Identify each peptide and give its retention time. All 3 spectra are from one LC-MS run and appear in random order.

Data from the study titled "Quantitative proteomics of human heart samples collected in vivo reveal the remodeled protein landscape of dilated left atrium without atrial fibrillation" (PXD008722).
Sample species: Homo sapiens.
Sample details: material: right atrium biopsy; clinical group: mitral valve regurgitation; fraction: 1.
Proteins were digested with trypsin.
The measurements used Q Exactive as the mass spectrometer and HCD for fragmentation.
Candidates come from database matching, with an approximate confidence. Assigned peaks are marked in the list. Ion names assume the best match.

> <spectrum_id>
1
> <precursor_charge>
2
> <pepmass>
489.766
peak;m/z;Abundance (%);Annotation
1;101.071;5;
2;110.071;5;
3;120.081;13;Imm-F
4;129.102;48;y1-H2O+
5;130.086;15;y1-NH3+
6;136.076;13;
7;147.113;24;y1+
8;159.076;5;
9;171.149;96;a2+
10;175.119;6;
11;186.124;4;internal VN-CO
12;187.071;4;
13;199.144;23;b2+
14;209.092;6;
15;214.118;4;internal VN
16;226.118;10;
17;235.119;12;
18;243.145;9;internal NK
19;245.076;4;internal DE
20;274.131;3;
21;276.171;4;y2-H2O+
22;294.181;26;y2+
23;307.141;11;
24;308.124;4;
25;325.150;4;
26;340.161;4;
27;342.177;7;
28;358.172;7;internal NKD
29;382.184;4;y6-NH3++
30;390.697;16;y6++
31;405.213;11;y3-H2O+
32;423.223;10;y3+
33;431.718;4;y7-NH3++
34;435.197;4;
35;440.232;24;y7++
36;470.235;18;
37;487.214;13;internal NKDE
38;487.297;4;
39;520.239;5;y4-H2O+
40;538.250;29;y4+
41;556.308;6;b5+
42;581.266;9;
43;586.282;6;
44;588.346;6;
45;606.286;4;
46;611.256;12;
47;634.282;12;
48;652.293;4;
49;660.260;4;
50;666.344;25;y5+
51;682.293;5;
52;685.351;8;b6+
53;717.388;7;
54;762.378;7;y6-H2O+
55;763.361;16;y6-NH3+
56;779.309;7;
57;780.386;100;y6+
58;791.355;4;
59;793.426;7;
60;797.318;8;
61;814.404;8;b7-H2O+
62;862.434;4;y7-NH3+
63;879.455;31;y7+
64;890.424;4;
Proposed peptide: VVNKDEFK
Estimated confidence: 99%
Alternative assignments: none
RT (min): 14.0

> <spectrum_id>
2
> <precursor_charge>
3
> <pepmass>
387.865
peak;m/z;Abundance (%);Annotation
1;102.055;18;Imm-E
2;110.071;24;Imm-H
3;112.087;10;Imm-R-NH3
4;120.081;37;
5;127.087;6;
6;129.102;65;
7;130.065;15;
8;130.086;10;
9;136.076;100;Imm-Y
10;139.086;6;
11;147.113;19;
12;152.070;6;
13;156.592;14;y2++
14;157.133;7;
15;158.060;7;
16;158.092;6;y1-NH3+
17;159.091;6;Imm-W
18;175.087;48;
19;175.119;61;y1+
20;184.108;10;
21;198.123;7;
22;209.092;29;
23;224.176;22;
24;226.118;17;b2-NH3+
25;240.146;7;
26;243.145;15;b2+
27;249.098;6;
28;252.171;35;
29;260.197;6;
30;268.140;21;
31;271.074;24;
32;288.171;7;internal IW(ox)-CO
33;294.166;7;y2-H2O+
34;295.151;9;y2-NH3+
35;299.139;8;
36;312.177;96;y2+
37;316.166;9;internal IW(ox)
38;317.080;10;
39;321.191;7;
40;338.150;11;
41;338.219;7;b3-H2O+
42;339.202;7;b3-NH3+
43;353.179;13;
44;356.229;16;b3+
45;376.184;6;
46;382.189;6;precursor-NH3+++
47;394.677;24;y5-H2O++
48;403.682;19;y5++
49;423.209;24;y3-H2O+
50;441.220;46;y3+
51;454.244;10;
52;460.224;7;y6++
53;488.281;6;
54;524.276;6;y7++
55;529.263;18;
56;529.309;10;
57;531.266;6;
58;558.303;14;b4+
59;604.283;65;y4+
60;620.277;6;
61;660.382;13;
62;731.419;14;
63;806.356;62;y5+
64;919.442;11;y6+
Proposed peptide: NKIW(ox)YEHR
Estimated confidence: 90%
Alternative assignments: none
RT (min): 12.2

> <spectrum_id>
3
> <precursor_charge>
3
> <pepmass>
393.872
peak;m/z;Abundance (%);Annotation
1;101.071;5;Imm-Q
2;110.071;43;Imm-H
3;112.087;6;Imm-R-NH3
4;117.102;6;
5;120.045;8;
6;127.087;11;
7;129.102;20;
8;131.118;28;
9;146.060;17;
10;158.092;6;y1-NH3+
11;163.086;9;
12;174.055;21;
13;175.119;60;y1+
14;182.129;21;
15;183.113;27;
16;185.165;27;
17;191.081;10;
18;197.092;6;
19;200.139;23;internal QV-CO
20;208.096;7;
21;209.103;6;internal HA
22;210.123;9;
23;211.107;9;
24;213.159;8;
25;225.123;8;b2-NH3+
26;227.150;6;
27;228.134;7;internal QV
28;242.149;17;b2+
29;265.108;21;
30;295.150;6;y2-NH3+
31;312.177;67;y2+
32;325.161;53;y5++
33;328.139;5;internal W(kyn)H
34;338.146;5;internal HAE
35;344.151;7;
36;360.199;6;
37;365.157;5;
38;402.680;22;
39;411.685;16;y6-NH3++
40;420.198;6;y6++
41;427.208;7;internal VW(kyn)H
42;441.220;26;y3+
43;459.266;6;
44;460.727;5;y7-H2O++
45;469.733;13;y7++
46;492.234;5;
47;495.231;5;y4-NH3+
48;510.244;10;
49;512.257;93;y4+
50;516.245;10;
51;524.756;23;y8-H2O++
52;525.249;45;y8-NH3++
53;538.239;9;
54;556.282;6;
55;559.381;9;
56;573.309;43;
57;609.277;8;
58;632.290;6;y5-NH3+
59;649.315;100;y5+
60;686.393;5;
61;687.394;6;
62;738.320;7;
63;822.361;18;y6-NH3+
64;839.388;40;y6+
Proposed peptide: IQVW(kyn)HAEHR
Estimated confidence: 90%
Alternative assignments: none
RT (min): 13.4